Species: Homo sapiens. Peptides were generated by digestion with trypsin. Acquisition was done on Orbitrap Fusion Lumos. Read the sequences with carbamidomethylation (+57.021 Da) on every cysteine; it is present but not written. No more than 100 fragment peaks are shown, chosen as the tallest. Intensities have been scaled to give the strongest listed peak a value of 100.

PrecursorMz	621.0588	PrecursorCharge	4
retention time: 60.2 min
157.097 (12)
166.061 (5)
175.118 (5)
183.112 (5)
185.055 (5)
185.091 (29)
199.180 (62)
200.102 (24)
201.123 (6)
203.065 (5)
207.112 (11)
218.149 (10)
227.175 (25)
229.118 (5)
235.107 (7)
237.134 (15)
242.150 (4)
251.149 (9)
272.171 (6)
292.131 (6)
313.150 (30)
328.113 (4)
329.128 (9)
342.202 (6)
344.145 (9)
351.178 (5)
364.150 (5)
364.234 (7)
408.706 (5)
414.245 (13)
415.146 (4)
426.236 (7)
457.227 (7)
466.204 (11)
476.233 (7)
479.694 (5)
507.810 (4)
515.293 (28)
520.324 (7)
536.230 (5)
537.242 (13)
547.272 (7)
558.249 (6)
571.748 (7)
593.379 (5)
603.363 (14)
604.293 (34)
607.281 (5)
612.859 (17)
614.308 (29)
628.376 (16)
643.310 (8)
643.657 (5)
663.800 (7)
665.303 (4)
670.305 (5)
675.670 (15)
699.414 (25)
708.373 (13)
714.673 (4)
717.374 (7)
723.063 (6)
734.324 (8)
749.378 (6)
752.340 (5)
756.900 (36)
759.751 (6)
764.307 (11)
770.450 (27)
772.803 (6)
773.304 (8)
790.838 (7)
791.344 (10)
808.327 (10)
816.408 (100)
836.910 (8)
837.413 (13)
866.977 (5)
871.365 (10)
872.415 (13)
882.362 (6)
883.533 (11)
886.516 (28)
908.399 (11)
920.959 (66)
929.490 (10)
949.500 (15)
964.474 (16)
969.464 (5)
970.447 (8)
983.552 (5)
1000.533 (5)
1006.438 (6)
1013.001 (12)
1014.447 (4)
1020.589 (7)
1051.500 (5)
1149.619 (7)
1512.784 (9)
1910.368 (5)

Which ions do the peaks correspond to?
175.118 → y1
199.180 → a2
227.175 → b2
272.171 → y2
328.113 → internal DDP
329.128 → internal PAC
342.202 → b3
344.145 → internal LDD
414.245 → y4
415.146 → internal DDPS
457.227 → b4
515.293 → y5
614.308 → y17^3
628.376 → y6
675.670 → y19^3
699.414 → y7
708.373 → y13^2
756.900 → y14^2
770.450 → y8
790.838 → b14-18^2
791.344 → b14-18^2 isotope
836.910 → y15^2
837.413 → y15^2 isotope
883.533 → y9
920.959 → y17^2
964.474 → y18^2
1013.001 → y19^2
1020.589 → y10
1512.784 → y14

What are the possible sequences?
  ILDDPSPACPHEEHLAALTAAPR [confident, 99%]
Likely co-fragmented peptide: VHNDAQSFDYDHDAFLGAEEAK (4+), giving y2 218.149, b2 237.134, b3 351.178, b4 466.204, y4 476.233, b5 537.242, y5 547.272, y6 604.293, b6 665.303, y7 717.374